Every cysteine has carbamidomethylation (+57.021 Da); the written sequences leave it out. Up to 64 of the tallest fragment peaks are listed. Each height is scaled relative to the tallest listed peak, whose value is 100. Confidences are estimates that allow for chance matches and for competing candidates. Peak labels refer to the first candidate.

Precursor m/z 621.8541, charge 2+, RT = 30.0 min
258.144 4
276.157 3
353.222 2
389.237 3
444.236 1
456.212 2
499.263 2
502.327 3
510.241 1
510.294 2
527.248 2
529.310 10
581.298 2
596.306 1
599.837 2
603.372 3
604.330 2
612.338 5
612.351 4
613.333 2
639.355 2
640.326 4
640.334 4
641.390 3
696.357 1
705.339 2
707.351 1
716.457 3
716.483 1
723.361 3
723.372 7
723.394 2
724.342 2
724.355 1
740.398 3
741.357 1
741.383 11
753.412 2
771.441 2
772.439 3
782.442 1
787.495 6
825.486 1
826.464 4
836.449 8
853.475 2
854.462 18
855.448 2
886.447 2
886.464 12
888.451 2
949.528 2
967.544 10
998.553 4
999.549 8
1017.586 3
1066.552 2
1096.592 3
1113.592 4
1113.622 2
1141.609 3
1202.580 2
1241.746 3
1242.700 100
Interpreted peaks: [(258.144, "y2-H2O+"), (276.157, "y2+"), (389.237, "y3+"), (456.212, "b4+"), (502.327, "y4+"), (527.248, "b5+"), (603.372, "y5+"), (612.338, "a6+"), (613.333, "parent-NH3++"), (640.334, "b6+"), (716.457, "y6+"), (723.372, "b7-H2O+"), (724.355, "b7-NH3+"), (741.383, "b7+"), (787.495, "y7+"), (826.464, "a8+"), (836.449, "b8-H2O+"), (854.462, "b8+"), (949.528, "b9-H2O+"), (967.544, "b9+"), (1017.586, "y9+"), (1096.592, "b10+"), (1242.700, "parent+")]
Sequence: KN(-17.03)TEALTIIEK
How sure: 0.75
Could also be: none close

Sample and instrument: The sample was prepared from Chryseobacterium nematophagum. Conditions of this sample: material: culture supernatant (secreted proteins); time: overnight culture; extract: TCA precipitation. Protein cleavage by trypsin. What were the spectra measured on? timsTOF HT.